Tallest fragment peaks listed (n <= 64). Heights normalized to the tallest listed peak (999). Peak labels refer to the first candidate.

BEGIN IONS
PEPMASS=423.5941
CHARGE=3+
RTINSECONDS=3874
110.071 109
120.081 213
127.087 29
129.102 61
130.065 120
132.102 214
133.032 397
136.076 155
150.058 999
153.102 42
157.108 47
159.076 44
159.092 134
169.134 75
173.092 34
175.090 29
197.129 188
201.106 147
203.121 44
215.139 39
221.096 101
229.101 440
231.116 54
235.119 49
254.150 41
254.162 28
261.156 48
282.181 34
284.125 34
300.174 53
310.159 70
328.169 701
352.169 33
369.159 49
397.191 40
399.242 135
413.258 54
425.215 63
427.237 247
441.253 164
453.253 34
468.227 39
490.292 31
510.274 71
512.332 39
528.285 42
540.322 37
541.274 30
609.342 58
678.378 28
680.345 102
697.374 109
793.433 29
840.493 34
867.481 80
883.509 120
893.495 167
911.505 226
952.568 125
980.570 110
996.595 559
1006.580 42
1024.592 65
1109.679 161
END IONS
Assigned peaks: 132.102 is y1; 254.162 is b2; 541.274 is b5; 697.374 is b6; 911.505 is b8; 1024.592 is b9; 680.345 is b6-NH3; 793.433 is b7-NH3; 893.495 is b8-H2O; 1006.580 is b9-H2O; 883.509 is a8; 996.595 is a9
Hits: {"RPEASRITLLL": 0.90}
Monoisotopic mass: 1267.7612 Da; Intensity explained: 21%; Backbone bonds with an ion: 6 of 10; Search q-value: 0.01; Organism: Homo sapiens; Neutral mass: 1267.760 Da; Residues the ladder does not order: R1-P2, E3-S5, I7-T8

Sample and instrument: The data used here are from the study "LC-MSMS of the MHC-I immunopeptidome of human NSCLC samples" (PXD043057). Species: Homo sapiens. Protease treatment was omitted before the peptides were measured. Spectra from orbitrap.